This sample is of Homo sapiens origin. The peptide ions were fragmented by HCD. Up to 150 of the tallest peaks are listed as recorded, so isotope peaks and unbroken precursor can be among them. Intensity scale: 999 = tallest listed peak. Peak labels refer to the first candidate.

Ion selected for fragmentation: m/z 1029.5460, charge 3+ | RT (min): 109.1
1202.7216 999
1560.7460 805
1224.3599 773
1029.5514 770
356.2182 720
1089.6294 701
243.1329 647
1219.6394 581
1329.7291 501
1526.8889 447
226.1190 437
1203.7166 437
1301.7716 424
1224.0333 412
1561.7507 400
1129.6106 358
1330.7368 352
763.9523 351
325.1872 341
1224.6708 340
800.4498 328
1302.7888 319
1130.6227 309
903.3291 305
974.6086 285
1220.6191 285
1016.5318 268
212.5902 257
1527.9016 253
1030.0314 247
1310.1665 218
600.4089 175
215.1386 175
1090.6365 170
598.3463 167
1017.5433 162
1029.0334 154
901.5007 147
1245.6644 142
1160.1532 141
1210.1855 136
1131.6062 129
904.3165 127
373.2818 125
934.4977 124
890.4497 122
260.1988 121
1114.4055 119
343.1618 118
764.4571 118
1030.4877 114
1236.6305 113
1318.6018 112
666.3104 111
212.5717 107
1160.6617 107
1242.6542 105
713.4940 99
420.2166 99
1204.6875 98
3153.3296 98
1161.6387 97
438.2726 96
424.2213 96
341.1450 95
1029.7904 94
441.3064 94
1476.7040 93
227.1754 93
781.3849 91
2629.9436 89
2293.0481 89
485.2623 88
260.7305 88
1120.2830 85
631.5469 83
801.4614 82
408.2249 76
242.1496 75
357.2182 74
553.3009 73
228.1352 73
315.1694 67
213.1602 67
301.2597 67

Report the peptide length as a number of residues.
It contains 26 residues.

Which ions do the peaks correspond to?
260.1988: y2
373.2818: y3
600.4089: y5
713.4940: y6
974.6086: y8
1089.6294: y9
1202.7216: y10
1301.7716: y11
1526.8889: y13
763.9523: y13^2+
934.4977: y16^2+
243.1329: b2
356.2182: b3
598.3463: b5
890.4497: b7
1219.6394: b10
1560.7460: b13
1236.6305: y21-17^2+
215.1386: a2
1029.5514: p^3+
213.1602: VL internal
226.1190: PQ internal
227.1754: LL internal
228.1352: QV internal
242.1496: LQ internal
325.1872: PQV internal
341.1450: DPQ internal
343.1618: LDN internal
438.2726: PQVL internal
485.2623: ELLE internal
553.3009: PQVLD internal
666.3104: PEDPQV internal
357.2182: b3 13C
764.4571: y13^2+ 13C
1090.6365: y9 13C
1203.7166: y10 13C
1527.9016: y13 13C
1561.7507: b13 13C

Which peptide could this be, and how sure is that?
LELLEYENKSPEDPQVLDNFLQVLIK (confidence 99%)